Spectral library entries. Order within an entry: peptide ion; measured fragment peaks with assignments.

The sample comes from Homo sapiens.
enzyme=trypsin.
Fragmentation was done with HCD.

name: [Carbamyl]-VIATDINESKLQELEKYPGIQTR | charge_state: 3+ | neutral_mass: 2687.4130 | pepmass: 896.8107
# M/Z,RA,ion
185.128,8,internal IA
185.165,8,
199.144,8,
204.134,10,
213.160,8,
234.198,5,
240.134,7,
244.093,7,internal NE
256.165,63,b2
268.166,13,internal PGI
286.177,15,internal IAT
288.119,4,internal ATD
319.160,19,
327.202,20,b3
367.236,10,
401.204,9,internal IATD
671.383,100,y6
834.447,40,y7
854.547,18,
962.538,24,y8
998.479,9,
1017.040,12,y17^2
1073.581,10,y18^2
1091.583,16,y9
1097.543,9,b10-NH3
1131.094,9,y19^2
1131.595,16,y19^2 iso1
1132.078,5,
1181.619,13,y20^2
1183.107,4,
1204.666,13,y10
1208.638,4,
1217.141,12,y21^2
1217.639,21,y21^2 iso1
1297.662,10,
1333.709,13,y11
1363.727,4,
1410.750,4,
1461.767,14,y12
1574.860,16,y13
//
Confidence: very high

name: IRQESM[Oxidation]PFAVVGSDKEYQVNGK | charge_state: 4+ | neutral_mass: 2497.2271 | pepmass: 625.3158
# M/Z,RA,ion
129.103,27,y1-H2O
173.129,14,
201.124,28,
204.135,17,y2
217.134,57,internal PF-CO
229.119,24,
245.129,17,internal PF
300.156,14,
316.167,26,internal PFA
318.178,33,y3
340.180,17,
372.180,24,b6-H2O^2
381.185,19,b6^2
415.235,17,internal PFAV
489.249,19,
527.295,19,b4
579.966,19,y16^3
596.317,28,b5-H2O
609.316,17,precursor-CH4SO^4
609.567,17,precursor-CH4SO^4 iso1
612.798,56,y11^2
614.327,40,b5
662.333,65,y12^2
708.375,21,y6
711.867,53,y13^2
737.848,16,
738.351,17,
745.358,15,
747.386,79,y14^2
752.369,29,
761.363,100,b6
820.917,15,y15^2
822.900,17,b15-NH3^2
825.948,16,
837.408,14,y7
851.438,22,
869.446,54,y16^2
1051.552,15,
1076.514,14,b9
1224.591,25,y11
//
Confidence: very high